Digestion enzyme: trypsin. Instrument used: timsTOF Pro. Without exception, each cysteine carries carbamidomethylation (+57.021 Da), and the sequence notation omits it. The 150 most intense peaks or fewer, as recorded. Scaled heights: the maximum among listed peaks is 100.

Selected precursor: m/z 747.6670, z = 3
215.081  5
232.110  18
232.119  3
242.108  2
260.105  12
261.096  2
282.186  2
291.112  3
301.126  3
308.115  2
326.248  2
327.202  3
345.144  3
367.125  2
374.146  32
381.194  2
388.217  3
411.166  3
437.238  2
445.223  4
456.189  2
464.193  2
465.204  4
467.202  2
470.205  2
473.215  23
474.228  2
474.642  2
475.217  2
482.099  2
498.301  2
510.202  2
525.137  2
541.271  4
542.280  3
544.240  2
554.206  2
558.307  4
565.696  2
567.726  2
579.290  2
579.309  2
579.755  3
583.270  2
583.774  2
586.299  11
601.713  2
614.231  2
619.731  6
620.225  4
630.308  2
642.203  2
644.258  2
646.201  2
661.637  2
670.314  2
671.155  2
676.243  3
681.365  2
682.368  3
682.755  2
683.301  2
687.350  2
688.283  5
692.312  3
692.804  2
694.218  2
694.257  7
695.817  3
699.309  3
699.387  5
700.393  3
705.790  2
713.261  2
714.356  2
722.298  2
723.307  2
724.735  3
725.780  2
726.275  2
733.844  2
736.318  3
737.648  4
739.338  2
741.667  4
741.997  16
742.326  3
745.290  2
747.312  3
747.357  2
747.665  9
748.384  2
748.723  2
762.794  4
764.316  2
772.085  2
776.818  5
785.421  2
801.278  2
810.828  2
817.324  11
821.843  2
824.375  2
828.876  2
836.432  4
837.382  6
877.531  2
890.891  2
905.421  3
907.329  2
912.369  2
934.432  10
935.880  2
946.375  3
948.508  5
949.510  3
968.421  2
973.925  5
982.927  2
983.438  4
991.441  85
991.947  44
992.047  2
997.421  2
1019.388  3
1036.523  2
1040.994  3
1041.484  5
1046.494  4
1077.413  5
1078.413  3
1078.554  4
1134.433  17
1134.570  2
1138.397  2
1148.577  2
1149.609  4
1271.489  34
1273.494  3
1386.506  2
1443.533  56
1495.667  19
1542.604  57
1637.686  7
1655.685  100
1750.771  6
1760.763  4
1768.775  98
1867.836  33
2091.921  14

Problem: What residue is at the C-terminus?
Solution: Arginine (R)

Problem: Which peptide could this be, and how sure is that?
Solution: {"CVNVILVGDHGMEESHCER": "near certain"}

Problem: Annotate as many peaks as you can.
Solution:
ion	m/z
a2	232.110
b2	260.105
y4 2+	301.126
int. NVI	327.202
b3	374.146
a4	445.223
b4-NH3	456.189
y3	464.193
b4	473.215
a5	558.307
y9 2+	567.726
b5	586.299
b6-H2O	681.365
b6-NH3	682.368
y5	688.283
b6	699.387
b6 M+1	700.393
y12-H2O 2+	713.261
parent-H2O 3+	741.667
parent-NH3 3+	741.997
parent-NH3 3+ M+1	742.326
parent 3+	747.665
y13-H2O 2+	762.794
y6	817.324
y16 2+	934.432
y7	946.375
y17-NH3 2+	982.927
y17-NH3 2+ M+1	983.438
y17 2+	991.441
y17 2+ M+1	991.947
y18 2+	1040.994
y8	1077.413
y8 M+1	1078.413
y9	1134.433
y10	1271.489
y11	1386.506
y12	1443.533
y13	1542.604
y14-H2O	1637.686
y14	1655.685
y15-H2O	1750.771
b16-NH3	1760.763
y15	1768.775
y16	1867.836

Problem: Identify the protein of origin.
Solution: SMB domain-containing protein (A0A8C1M069, Cyprinus carpio), residues 332 to 350 (not unique: other genes encoding it, 20).

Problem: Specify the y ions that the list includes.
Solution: y3, y4, y5, y6, y7, y8, y9, y10, y11, y12, y13, y14, y15, y16, y17 and y18.

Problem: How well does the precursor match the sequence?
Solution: Theoretical m/z = 747.6664, thus error = +0.9 ppm.